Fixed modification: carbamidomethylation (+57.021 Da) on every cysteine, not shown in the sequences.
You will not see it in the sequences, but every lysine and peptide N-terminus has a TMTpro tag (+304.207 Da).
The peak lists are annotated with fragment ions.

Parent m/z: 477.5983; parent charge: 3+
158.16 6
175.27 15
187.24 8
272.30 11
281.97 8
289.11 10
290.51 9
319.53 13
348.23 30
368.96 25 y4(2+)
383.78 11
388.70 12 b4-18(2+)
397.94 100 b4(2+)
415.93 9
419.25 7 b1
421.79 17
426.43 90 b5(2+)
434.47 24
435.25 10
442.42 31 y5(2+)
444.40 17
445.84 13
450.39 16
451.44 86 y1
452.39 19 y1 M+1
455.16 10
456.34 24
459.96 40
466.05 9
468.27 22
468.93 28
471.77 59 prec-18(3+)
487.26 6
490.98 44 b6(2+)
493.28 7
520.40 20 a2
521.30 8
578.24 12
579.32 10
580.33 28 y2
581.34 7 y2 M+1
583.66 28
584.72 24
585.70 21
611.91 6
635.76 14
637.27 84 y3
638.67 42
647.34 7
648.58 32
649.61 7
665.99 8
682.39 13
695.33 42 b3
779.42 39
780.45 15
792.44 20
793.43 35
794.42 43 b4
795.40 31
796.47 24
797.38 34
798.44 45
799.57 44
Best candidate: NEM(+15.99)VGEK
Posterior probability: 99%
Modifications: oxidation on M3 | Molecular formula: C48[13C]14H105N11[15N]4O20S | Calculated mass: 1429.7732 Da | Error: -0.1 ppm | Share of listed intensity explained: 44% | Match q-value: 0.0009 | Neutral mass: 1429.773 Da | Order not fixed by the main ion series: none

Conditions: Sampled organism(s): Homo sapiens. The study maps ERK-dependent protein and phosphosite changes in KRAS mutant pancreatic cancer cell lines treated with the selective ERK1/2 inhibitor SCH772984 or DMSO for 1 and 24 h. Each cell line forms one TMTpro 16-plex set (quadruplicates per condition and time), fractionated by high-pH reversed phase and analysed for global proteome and Fe-NTA/TiO2-enriched phosphoproteome. The sample: material: cultured cells; health: pancreatic ductal adenocarcinoma (KRAS mutant); extract: total peptides (global proteome); multiplexed conditions: SCH772984 1 uM vs vehicle (DMSO), 1 h and 24 h; fraction: 15. Peptides were generated by digestion with trypsin. Acquisition details: instrument Orbitrap Fusion Lumos, fragmentation CID. Fragments were measured at unit resolution, so match them within 0.5 m/z.